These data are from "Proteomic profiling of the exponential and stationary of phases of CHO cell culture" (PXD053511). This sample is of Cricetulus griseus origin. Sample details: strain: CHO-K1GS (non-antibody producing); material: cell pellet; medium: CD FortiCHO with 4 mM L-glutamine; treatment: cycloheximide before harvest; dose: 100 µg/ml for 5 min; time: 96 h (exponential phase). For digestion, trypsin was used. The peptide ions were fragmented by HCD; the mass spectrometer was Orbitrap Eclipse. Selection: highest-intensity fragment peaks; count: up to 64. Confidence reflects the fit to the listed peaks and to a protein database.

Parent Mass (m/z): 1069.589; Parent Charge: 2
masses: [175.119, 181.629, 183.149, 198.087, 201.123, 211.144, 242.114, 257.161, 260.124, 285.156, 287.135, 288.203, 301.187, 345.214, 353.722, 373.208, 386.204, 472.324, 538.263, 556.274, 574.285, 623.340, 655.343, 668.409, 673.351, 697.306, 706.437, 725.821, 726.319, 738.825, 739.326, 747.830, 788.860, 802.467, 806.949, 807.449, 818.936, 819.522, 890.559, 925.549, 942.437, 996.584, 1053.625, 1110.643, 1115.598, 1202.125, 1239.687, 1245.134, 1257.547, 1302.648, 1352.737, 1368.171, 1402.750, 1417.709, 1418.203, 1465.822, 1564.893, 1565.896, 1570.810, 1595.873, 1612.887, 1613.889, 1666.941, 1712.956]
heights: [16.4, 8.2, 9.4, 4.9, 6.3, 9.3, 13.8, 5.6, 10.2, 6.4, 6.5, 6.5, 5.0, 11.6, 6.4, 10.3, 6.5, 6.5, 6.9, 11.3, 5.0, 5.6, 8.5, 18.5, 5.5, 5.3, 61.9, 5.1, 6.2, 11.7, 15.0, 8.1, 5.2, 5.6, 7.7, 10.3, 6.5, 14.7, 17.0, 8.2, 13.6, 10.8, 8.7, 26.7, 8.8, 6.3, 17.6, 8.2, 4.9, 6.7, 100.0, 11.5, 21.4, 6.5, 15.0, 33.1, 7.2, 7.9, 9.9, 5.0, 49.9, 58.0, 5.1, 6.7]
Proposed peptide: VTGQSTVLPC[Carbamidomethyl]VASGLPSPVIR
Confidence: high
Modifications: carbamidomethylation on C10 | Matched intensity: 30% | Neutral mass: 2137.163 Da | Order not fixed by the main ion series: V1-T2, G3-Q4, S5-T6, P9-V11, S13-L15, P16-V19
Ions assigned: 175.119 [y1] | 201.123 [b2] | 287.135 [internal TGQ] | 288.203 [y2] | 386.204 [b4] | 556.274 [b6-H2O] | 574.285 [b6] | 655.343 [b7-H2O] | 668.409 [y6] | 673.351 [b7] | 925.549 [y9] | 996.584 [y10] | 1352.737 [y13] | 1465.822 [y14] | 1564.893 [y15] | 1565.896 [y15 isotope]